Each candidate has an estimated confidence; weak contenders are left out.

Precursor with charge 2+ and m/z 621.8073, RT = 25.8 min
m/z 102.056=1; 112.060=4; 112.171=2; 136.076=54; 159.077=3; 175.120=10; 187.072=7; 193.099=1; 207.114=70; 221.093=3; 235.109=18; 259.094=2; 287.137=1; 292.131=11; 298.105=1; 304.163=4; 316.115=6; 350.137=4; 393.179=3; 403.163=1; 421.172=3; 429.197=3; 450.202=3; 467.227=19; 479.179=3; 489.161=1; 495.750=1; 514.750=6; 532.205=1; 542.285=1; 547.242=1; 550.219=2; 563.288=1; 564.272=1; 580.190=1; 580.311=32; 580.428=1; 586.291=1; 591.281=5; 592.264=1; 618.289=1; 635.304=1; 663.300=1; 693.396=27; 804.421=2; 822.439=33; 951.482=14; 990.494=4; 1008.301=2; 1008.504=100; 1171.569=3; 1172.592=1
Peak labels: 1008.504 is y8+, 207.114 is a2+, 136.076 is imm Y, 822.439 is y6+, 580.311 is y4+, 693.396 is y5+, 467.227 is y3+, 235.109 is b2+, 951.482 is y7+, 292.131 is b3+, 175.120 is y1+, 187.072 is int. GE, 316.115 is int. GEE, 304.163 is y2+, 350.137 is int. YGE, 990.494 is y8-H2O+, 221.093 is int. YG, 393.179 is a4+, 429.197 is int. GEEI, 450.202 is y3-NH3+, 421.172 is b4+, 1171.569 is y9+, 159.077 is int. GE-CO, 479.179 is int. YGEE, 550.219 is b5+, 804.421 is y6-H2O+, 259.094 is int. EE, 102.056 is imm E, 663.300 is b6+, 287.137 is y2-NH3+, 586.291 is y9++, 298.105 is int. GEE-H2O, 403.163 is b4-H2O+, 635.304 is a6+, 563.288 is y4-NH3+, 495.750 is y8-H2O++, 532.205 is b5-H2O+, 193.099 is int. YG-CO
Peptide: AYGEEIIYER
Estimated confidence: very strong, 99%
PTMs: none; Formula: C56H83N13O19; Mass error: +5.8 ppm; Share of listed intensity explained: 94%; Protein: CTP synthase (pyrG, A0A1M6KBS1); Residues: 449-458; Neutral mass: 1241.600 Da; Stretches of unproven order: none

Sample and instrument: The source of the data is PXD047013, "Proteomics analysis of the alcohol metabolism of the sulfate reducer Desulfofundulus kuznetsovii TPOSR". Sample origin: Desulfofundulus sp. TPOSR. Conditions of this sample: strain: TPOSR (DSM 110707); genome: GCF_011393055.1; material: cells; treatment: lactate (20 mM) as electron donor; time: mid-exponential phase. Peptides were produced with trypsin as the protease. Fragmentation was carried out by HCD, with Orbitrap Exploris 480 as the instrument.